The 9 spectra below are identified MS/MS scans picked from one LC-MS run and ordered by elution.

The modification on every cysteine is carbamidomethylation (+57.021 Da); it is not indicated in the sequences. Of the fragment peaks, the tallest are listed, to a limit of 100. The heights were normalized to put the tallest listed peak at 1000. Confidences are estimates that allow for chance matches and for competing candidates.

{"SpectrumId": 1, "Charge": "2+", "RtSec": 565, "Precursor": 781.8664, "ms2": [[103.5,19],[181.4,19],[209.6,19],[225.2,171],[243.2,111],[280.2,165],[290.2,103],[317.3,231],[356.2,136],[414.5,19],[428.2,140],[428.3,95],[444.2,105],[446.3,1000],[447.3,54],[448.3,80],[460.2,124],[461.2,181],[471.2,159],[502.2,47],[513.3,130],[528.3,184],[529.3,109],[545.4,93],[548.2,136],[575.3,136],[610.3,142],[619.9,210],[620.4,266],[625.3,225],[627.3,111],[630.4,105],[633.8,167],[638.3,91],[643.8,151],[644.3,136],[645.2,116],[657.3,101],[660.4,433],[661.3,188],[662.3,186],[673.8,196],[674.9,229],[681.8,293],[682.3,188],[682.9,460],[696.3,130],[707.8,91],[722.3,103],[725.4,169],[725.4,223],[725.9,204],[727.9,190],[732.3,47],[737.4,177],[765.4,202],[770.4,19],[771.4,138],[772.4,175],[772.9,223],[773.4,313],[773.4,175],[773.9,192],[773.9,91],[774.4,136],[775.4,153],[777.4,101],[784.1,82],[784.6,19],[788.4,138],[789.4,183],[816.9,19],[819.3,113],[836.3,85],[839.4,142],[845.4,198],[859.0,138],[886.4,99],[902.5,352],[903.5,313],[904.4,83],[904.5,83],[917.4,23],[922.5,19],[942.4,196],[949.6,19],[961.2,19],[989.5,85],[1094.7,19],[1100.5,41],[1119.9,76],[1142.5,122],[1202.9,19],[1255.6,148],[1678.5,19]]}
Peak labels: y(3) +IGK (317.3); y(4) +E (446.3); y(5) +V (545.4); y(6) +D (660.4); y(7) +Q (788.4); y(8) +N (902.5); y(9) +S (989.5); y(12)++ +DGN (638.3); y(13)++ +S (681.8); y(14)++ +S (725.4); b(5) (460.2); b(8) +NSN (775.4); y(4)-H2O (428.2); y(5)-NH3 (528.3); y(7)-NH3 (771.4); b(7)-NH3 (644.3); b(9)-NH3 (886.4); b(11)-NH3 (1100.5); precursor-H2O++ (772.9); y(4) 13C (447.3)
Best candidate: LSSDGNSNQDVEIGK
Assignment confidence: 0.99
Molecular formula: C62H103N19O28
Bond coverage: 11 of 14
Termini: one end was not made by the enzyme

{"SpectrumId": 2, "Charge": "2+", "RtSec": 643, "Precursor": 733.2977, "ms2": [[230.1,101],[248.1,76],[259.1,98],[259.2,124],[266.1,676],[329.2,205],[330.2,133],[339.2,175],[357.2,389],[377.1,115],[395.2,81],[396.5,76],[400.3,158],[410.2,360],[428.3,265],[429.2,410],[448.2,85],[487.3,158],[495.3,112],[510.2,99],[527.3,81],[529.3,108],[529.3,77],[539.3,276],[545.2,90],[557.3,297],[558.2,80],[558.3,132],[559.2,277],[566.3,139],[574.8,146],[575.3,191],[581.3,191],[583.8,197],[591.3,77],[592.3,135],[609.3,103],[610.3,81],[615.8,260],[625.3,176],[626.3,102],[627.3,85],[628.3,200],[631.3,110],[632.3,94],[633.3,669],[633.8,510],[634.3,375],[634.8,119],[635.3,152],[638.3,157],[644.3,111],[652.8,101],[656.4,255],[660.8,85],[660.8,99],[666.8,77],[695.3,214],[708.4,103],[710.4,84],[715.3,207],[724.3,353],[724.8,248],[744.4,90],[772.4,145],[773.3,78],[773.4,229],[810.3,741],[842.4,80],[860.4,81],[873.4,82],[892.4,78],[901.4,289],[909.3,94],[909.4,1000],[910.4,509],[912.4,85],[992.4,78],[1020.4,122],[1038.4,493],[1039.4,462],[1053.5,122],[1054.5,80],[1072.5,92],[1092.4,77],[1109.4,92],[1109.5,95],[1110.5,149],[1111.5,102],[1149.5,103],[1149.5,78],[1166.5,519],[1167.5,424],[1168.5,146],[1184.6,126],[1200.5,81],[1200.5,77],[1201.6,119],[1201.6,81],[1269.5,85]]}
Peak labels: y(2) +SC (266.1); y(3) +E (395.2); y(4) +Y (558.2); y(5) +H (695.3); y(6) +D (810.3); y(7) +V (909.4); y(8) +E (1038.4); y(9) +A (1109.5); y(10) +G (1166.5); y(10)++ (583.8); y(11)++ +V (633.3); b(4) (357.2); b(5) +A (428.3); b(6) +E (557.3); b(7) +V (656.4); b(11) (1200.5); y(2)-H2O (248.1); y(3)-H2O (377.1); y(8)-H2O (1020.4); y(9)-NH3 (1092.4); y(10)-NH3 (1149.5); b(4)-H2O (339.2); b(5)-H2O (410.2); b(6)-H2O (539.3); b(7)-H2O (638.3); b(10)-H2O (1053.5); b(12)-H2O (1269.5); a(4) (329.2); a(5) (400.3); a(6) (529.3); precursor-H2O++ (724.3); y(7) 13C (910.4); y(10) 13C (1167.5)
Best candidate: EAVGAEVDHYESC
Assignment confidence: 0.99
Molecular formula: C60H88N16O25S
Bond coverage: 10 of 12
Termini: one end was not made by the enzyme

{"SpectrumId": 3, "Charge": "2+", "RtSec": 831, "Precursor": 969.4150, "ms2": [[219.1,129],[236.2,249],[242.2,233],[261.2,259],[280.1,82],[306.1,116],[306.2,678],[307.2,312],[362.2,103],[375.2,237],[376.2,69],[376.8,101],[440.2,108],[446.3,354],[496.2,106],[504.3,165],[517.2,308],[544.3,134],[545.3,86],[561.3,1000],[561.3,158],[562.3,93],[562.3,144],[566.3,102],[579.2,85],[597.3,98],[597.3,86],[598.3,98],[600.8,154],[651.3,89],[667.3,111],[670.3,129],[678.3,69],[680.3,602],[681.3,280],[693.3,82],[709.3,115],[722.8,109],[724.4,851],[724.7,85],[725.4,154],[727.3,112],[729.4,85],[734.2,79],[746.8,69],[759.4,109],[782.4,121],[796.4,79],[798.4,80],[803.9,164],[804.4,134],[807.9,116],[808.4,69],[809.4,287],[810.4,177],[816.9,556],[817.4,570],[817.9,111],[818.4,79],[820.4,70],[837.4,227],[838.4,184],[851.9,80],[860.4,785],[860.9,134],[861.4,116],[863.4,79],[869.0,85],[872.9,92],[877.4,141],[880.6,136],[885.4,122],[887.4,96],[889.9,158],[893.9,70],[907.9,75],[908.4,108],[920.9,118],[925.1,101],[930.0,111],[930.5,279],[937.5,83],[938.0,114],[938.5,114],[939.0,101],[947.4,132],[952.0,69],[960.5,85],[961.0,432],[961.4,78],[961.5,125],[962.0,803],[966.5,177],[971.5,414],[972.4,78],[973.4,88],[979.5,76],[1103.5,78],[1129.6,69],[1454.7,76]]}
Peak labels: y(2) +NK (261.2); y(3) +N (375.2); y(4) +A (446.3); y(5) +D (561.3); y(6) +Y (724.4); y(7) +I (837.4); y(8) +E (966.5); y(9) +Y (1129.6); y(13)++ (816.9); y(14)++ +S (860.4); b(2) +M(+15.99)A (219.1); b(3) +S (306.2); b(5) +PN (517.2); b(6) +Y (680.3); b(7) +E (809.4); b(8) +Y (972.4); y(5)-NH3 (544.3); y(7)-NH3 (820.4); precursor-H2O++ (960.5); y(3) 13C (376.2); b(6) 13C (681.3); b(7) 13C (810.4)
Best candidate: M(+15.99)ASPNYEYEIYDANNK
Assignment confidence: 0.99
Molecular formula: C84H120N20O31S
Bond coverage: 12 of 15
Termini: one end was not made by the enzyme

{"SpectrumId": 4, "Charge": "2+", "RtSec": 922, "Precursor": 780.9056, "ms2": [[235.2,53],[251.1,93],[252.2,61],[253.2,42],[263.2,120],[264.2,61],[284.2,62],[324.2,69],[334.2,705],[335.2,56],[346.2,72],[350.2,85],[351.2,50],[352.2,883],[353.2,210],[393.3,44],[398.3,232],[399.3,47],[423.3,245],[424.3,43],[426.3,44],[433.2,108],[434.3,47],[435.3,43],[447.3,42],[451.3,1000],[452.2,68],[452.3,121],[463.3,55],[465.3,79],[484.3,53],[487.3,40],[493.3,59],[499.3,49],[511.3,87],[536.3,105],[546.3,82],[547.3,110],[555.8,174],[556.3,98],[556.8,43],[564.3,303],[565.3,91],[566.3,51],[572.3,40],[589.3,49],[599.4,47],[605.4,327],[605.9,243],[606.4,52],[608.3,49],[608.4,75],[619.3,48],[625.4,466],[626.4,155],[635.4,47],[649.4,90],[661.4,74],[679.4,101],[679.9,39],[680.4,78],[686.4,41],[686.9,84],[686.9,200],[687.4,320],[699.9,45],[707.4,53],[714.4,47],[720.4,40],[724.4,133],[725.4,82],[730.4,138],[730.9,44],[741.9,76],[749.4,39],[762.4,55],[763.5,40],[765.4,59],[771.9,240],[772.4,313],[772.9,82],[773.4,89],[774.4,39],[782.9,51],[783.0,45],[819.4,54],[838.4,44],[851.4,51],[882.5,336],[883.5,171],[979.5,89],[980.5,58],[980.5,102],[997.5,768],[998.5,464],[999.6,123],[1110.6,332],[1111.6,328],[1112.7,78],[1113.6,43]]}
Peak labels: y(2) +HK (284.2); y(3) +N (398.3); y(4) +I (511.3); y(5) +N (625.4); y(6) +V (724.4); y(8) +TG (882.5); y(9) +D (997.5); y(9)++ (499.3); y(10) +I (1110.6); y(10)++ (555.8); y(11)++ +V (605.4); y(12)++ +Y (686.9); y(13)++ +S (730.4); b(3) +TSY (352.2); b(4) +V (451.3); b(5) +I (564.3); b(6) +D (679.4); y(4)-H2O (493.3); y(5)-NH3 (608.4); y(6)-NH3 (707.4); y(9)-H2O (979.5); y(9)-NH3 (980.5); b(3)-H2O (334.2); b(4)-H2O (433.2); b(5)-H2O (546.3); b(6)-H2O (661.4); b(7)-H2O (762.4); b(8)-H2O (819.4); a(3) (324.2); a(4) (423.3); a(5) (536.3); precursor-H2O++ (771.9); b(3) 13C (353.2); y(3) 13C (399.3); b(4) 13C (452.2); b(5) 13C (565.3); y(5) 13C (626.4); y(6) 13C (725.4); y(8) 13C (883.5); y(9) 13C (998.5)
Best candidate: TSYVIDTGVNINHK
Assignment confidence: 0.99
Molecular formula: C68H109N19O23
Bond coverage: 11 of 13
Termini: one end was not made by the enzyme

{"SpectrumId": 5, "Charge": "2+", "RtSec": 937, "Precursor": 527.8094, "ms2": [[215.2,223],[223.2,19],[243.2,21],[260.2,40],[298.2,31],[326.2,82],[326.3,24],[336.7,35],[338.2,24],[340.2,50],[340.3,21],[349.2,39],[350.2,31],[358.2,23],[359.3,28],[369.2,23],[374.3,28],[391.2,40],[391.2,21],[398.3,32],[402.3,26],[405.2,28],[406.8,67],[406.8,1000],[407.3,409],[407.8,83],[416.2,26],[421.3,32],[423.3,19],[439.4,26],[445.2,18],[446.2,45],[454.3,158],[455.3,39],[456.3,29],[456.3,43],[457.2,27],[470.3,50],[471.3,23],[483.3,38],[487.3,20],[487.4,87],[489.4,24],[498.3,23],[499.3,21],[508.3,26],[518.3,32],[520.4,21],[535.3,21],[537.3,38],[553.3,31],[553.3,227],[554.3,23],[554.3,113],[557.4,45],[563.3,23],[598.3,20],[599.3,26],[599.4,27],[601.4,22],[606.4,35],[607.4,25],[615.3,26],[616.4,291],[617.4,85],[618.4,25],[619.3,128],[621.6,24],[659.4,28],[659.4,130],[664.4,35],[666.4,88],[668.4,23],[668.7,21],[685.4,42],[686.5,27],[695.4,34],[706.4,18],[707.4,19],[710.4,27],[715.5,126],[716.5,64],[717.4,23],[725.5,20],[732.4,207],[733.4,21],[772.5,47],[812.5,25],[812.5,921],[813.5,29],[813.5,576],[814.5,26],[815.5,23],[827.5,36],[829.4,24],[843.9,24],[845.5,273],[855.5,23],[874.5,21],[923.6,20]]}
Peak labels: y(2) +LK (260.2); y(3) +V (359.3); y(4) +Q (487.4); y(5) +E (616.4); y(6) +V (715.5); y(7) +P (812.5); y(7)++ (406.8); b(3) +LEP (340.2); b(4) +V (439.4); y(4)-NH3 (470.3); y(5)-NH3 (599.4); y(8)-H2O (923.6); b(4)-H2O (421.3); a(2) (215.2); y(5) 13C (617.4); y(6) 13C (716.5); y(7) 13C (813.5)
Best candidate: LEPVEQVLK
Assignment confidence: 0.90
Molecular formula: C48H83N11O15
Bond coverage: 6 of 8
Termini: one end was not made by the enzyme

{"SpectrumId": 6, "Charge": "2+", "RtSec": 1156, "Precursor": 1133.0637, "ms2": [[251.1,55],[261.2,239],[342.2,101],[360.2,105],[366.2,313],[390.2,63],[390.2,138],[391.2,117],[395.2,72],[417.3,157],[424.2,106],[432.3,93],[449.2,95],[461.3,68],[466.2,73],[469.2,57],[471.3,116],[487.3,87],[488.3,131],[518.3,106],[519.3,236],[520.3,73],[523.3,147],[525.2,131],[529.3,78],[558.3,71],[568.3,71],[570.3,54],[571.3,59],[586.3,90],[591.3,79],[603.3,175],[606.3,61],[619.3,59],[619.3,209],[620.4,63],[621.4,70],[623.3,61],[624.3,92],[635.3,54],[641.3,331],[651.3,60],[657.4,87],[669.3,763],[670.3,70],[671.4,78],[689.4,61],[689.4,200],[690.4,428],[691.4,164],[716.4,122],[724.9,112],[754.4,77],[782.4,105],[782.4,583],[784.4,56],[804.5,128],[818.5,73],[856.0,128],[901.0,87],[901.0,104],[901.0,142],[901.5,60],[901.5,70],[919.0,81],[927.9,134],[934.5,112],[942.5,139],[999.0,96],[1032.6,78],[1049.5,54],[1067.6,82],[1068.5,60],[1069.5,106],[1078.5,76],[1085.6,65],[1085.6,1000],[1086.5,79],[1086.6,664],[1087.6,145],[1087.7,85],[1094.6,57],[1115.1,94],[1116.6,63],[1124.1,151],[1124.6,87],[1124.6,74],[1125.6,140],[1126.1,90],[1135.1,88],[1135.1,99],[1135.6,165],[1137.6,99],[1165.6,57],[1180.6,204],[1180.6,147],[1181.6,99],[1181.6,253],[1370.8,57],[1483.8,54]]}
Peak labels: y(2) +KN (261.2); y(3) +E (390.2); y(4) +A (461.3); y(5) +G (518.3); y(6) +T (619.3); y(7) +A (690.4); y(12) (1085.6); y(16) (1483.8); y(19)++ +GFI (901.0); b(3) +SDY (366.2); b(6) +VGF (669.3); b(7) +I (782.4); b(11) (1180.6); y(13)-NH3 (1181.6); b(6)-H2O (651.3); b(10)-H2O (1049.5); a(6) (641.3); a(7) (754.4); b(10) or y(12)-H2O (1067.6); precursor-H2O++ (1124.1); y(6) 13C (620.4); b(6) 13C (670.3); y(7) 13C (691.4); y(12) 13C (1086.5)
Best candidate: SDYVGFINNGIPAGGIATGAEKN
Assignment confidence: 0.99
Molecular formula: C99H153N27O34
Bond coverage: 11 of 22
Termini: one end was not made by the enzyme

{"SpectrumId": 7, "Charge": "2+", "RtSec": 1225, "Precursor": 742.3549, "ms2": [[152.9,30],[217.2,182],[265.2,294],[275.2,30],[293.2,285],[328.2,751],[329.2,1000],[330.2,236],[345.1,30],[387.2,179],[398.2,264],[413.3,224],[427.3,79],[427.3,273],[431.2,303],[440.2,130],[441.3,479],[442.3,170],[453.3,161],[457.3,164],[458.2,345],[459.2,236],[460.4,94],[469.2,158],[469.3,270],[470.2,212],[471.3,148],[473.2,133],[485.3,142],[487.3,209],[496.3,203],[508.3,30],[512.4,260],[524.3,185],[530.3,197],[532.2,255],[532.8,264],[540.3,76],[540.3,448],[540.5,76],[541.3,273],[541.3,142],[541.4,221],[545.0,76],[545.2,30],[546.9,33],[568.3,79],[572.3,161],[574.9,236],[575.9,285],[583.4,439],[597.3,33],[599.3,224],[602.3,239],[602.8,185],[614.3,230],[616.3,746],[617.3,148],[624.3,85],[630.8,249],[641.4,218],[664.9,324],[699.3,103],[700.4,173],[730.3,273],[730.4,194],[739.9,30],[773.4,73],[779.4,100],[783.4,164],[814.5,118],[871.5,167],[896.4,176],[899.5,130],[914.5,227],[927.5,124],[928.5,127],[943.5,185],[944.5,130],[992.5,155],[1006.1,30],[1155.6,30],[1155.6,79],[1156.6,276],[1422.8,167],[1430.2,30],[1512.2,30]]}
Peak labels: y(2) +YF (329.2); y(3) +E (458.2); y(8) (944.5); y(10) +LV (1156.6); b(3) +AQQ (328.2); b(4) +L (441.3); b(5) +V (540.3); b(6) +G (597.3); b(11) (1155.6); y(3)-H2O (440.2); b(9)-NH3 (896.4); a(4) (413.3); a(5) (512.4); b(4) 13C (442.3)
Best candidate: AQQLVGDNSIEYF
Assignment confidence: 0.99
Molecular formula: C66H98N16O23
Bond coverage: 6 of 12
Termini: one end was not made by the enzyme

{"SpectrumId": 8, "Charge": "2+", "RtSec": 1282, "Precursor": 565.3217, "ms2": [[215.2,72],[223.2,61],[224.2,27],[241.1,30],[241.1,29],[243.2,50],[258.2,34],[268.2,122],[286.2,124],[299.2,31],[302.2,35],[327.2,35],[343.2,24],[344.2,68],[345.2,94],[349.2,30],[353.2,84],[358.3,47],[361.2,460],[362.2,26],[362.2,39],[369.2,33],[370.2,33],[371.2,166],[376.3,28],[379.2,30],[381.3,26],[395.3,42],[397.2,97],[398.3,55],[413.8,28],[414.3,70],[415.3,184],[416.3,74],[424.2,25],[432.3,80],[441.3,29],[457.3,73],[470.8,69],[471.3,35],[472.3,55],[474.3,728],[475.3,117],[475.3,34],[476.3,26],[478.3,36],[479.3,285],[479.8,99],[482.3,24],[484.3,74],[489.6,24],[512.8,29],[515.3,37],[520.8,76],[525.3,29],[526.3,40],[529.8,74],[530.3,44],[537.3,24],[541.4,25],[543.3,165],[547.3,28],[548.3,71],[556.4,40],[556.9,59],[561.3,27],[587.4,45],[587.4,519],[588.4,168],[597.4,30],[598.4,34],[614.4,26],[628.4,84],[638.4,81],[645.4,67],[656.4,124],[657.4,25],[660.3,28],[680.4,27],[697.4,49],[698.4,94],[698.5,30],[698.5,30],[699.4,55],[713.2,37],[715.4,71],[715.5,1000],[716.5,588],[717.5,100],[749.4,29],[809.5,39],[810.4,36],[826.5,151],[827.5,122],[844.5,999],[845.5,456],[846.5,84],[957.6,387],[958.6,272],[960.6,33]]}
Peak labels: y(2) +WR (361.2); y(3) +L (474.3); y(4) +I (587.4); y(5) +Q (715.5); y(6) +E (844.5); y(7) +L (957.6); y(7)++ (479.3); b(3) +ATL (286.2); b(4) +E (415.3); b(5) +Q (543.3); b(6) +I (656.4); y(2)-H2O (343.2); y(2)-NH3 (344.2); y(3)-NH3 (457.3); y(5)-NH3 (698.4); y(6)-H2O (826.5); b(3)-H2O (268.2); b(4)-H2O (397.2); b(5)-H2O (525.3); b(5)-NH3 (526.3); b(6)-H2O (638.4); a(3) (258.2); a(6) (628.4); y(2) 13C (362.2); y(3) 13C (475.3); y(4) 13C (588.4); b(6) 13C (657.4); y(5) 13C (716.5); y(6) 13C (845.5); y(7) 13C (958.6)
Best candidate: ATLEQILWR
Assignment confidence: 0.99
Molecular formula: C52H84N14O14
Bond coverage: 6 of 8
Termini: one end was not made by the enzyme

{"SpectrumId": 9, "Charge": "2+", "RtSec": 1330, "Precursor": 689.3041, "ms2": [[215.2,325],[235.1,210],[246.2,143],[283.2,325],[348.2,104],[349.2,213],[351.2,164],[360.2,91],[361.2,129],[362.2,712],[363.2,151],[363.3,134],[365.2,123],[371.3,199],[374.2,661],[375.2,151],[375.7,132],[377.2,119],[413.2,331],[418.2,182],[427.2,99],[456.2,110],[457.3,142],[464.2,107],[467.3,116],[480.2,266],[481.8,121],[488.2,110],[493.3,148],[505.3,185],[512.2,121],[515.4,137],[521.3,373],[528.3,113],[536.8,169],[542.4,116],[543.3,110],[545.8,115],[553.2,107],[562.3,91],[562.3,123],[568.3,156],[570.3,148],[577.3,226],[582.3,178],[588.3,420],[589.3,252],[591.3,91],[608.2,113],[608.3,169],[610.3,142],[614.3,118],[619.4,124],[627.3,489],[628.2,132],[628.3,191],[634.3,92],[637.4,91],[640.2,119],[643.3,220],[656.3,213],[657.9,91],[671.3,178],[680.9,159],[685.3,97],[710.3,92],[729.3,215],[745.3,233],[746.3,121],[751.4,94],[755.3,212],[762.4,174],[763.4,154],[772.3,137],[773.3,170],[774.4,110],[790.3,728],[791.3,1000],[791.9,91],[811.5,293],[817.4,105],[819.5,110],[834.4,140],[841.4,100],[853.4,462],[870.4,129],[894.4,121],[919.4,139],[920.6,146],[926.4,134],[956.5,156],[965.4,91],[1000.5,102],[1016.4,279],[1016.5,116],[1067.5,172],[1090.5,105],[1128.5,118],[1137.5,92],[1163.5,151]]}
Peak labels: y(2) +PV (215.2); y(3) +F (362.2); y(5) +PE (588.3); y(6) +Y (751.4); y(9) +DSN (1067.5); b(5) (627.3); b(6) +Y (790.3); b(8) +PE (1016.4); b(9) +F (1163.5); y(5)-H2O (570.3); b(5)-NH3 (610.3); b(6)-H2O (772.3); b(6)-NH3 (773.3); b(7)-NH3 (870.4); a(2) (283.2); y(3) 13C (363.2); b(5) 13C (628.2); b(6)-NH3 13C (774.4)
Best candidate: FYDSNYPEFPV
Assignment confidence: 0.99
Molecular formula: C67H84N12O20
Bond coverage: 5 of 10
Termini: one end was not made by the enzyme

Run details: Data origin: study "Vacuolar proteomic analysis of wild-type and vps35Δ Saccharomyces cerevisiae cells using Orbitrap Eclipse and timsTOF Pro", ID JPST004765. Organism of origin: Saccharomyces cerevisiae. Sample details: strain: BY4741; material: isolated vacuoles; genotype: wild type; time: stationary phase. Peptides were produced with trypsin as the protease. Fragment masses are of low resolution, good to about 0.5 m/z.